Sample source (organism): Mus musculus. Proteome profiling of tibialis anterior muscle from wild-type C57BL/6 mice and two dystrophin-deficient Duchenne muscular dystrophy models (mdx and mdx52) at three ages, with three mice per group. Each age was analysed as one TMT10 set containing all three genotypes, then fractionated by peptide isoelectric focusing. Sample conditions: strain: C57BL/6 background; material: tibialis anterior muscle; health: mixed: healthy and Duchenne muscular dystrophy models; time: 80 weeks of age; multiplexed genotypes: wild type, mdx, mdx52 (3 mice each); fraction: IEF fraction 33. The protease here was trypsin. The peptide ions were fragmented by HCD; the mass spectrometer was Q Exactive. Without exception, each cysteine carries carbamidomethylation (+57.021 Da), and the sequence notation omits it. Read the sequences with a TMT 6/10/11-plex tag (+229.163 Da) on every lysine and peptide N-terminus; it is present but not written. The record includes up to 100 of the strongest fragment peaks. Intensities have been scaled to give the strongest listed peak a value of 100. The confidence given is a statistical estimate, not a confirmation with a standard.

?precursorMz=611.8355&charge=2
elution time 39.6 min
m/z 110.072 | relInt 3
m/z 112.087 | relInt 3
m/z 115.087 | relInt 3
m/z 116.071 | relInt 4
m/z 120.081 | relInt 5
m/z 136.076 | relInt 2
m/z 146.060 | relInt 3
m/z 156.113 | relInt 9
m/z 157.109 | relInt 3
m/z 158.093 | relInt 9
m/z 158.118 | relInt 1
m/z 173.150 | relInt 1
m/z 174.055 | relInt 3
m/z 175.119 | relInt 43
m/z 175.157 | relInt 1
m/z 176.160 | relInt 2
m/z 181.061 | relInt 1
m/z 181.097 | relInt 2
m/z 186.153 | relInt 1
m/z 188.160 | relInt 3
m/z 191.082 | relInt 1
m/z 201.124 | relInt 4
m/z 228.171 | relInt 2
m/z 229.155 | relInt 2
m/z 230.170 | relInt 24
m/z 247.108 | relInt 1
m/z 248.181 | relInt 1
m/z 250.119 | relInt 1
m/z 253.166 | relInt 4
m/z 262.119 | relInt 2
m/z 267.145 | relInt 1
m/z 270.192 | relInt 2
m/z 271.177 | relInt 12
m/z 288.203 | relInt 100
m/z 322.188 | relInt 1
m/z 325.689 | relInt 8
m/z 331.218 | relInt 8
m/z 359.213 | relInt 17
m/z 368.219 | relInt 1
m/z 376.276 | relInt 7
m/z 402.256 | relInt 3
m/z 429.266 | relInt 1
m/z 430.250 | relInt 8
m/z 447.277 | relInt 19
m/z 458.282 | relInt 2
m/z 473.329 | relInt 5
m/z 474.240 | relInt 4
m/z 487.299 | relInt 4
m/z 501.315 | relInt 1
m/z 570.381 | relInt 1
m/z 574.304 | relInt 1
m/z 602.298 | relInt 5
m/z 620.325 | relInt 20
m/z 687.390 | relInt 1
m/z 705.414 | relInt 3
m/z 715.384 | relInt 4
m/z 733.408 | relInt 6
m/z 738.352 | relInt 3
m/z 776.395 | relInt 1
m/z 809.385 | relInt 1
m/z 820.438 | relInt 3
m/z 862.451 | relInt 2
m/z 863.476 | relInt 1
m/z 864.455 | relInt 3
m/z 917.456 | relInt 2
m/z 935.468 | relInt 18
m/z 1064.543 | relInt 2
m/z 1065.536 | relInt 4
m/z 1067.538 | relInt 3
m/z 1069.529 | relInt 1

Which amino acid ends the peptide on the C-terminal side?
Arginine (R)

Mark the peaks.
112.087 imm R-NH3 | 157.109 y1-H2O+ | 158.093 y1-NH3+ | 175.119 y1+ | 201.124 internal IS | 230.170 tag ion | 262.119 internal AW[Trp->Kynurenin] | 270.192 y2-H2O+ | 271.177 y2-NH3+ | 288.203 y2+ | 331.218 a1+ | 359.213 b1+ | 402.256 a2+ | 430.250 b2+ | 620.325 b3+ | 705.414 a4+ | 733.408 b4+ | 776.395 y6-NH3+ | 820.438 b5+ | 864.455 y7+ | 917.456 b6-H2O+ | 935.468 b6+

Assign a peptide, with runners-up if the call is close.
- EAW[Trp->Kynurenin]ISDIR	high

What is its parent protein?
Coronin-7 (Coro7, Q9D2V7), residues 20 to 27; it is shared, with other genes numbering 1.